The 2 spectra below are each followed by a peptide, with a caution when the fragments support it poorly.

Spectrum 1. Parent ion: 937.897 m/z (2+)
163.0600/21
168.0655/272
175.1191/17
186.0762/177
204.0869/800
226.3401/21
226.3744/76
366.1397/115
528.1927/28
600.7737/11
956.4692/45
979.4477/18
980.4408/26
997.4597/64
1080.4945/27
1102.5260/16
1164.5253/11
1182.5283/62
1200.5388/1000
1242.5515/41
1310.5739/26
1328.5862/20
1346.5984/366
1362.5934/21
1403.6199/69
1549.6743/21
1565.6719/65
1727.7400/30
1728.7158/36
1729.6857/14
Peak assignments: nothing assigned
Top candidate: unidentified

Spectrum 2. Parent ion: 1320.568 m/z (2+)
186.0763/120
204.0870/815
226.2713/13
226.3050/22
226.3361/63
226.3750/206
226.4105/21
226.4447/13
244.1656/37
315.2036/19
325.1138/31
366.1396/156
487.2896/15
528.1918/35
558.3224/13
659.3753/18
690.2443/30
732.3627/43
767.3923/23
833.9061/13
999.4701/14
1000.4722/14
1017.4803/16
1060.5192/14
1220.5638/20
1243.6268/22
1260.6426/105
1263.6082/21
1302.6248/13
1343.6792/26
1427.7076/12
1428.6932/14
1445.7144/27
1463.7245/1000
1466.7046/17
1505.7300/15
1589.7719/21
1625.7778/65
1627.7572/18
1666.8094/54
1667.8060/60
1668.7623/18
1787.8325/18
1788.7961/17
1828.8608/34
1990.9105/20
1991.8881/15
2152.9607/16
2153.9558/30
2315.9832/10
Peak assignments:
186.0763,oxonium HexNAc-H2O
204.0870,oxonium HexNAc
244.1656,y2
315.2036,y3
366.1396,oxonium HexHexNAc
487.2896,y5
528.1918,oxonium Hex2HexNAc
558.3224,y6
659.3753,y7
732.3627,Y1++
833.9061,Y2++
999.4701,b11-H2O
1000.4722,b11-NH3
1017.4803,b11
1060.5192,y11
1260.6426,Y0
1463.7245,Y1
1666.8094,Y2
1667.8060,Y2 isotope
1828.8608,Y3
1990.9105,Y4
2152.9607,Y5
2153.9558,Y5 isotope
Top candidate: SISEN(HexNAc2Hex6)ATATAAPK with an M+1 precursor
Certainty: 0.90
Species: Homo sapiens
Residues whose order the peaks leave open: S1-I2, S3-A6, T9-A10, P12-K13

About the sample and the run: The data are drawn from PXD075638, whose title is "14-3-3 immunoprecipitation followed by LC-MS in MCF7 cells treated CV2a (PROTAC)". Origin (species): Homo sapiens. The study tests whether a molecular glue-based PROTAC (CV2a), linking a 14-3-3/ERα stabilizer to a VHL ligand, stabilizes the 14-3-3/ERα complex in cells. MCF7 cells were treated with vehicle (DMSO) or 10 µM CV2a for 6 or 24 h, and endogenous 14-3-3 was immunoprecipitated and its interactors were profiled by label-free LC-MS/MS. Cleaved with trypsin. The instrument in this experiment was Orbitrap Exploris 480; ions were fragmented by HCD.